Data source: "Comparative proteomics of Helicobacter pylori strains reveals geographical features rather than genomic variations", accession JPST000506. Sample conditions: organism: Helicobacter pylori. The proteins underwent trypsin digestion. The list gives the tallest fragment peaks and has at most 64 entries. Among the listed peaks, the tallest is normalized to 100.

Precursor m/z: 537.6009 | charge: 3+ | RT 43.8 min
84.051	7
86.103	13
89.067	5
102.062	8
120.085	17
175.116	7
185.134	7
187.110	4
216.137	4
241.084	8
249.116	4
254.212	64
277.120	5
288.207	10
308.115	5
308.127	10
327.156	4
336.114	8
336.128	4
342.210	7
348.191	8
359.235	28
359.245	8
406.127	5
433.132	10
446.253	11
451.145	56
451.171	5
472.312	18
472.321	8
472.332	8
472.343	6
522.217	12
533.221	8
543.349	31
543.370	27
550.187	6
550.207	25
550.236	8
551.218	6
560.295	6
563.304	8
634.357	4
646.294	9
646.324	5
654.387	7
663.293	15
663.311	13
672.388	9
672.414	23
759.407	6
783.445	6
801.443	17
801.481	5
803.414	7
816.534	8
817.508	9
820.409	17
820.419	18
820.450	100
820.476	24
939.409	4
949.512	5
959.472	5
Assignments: {"y1": 175.12, "y2": 288.21, "y3": 359.25, "y4": 472.32, "y5": 543.37, "y6": 672.41, "y7": 801.44, "b2": 336.11, "b3": 451.15, "b4": 550.21, "b5": 663.29, "b7": 939.41, "y3-NH3": 342.21, "y6-H2O": 654.39, "y7-H2O": 783.45, "b3-H2O": 433.13, "a2": 308.13, "a4": 522.22}
Sequences that fit:
* [Carbamidomethyl]-DYDVLFEEAIALR 70%
* anything else 30%
Measured neutral mass: 1609.781 Da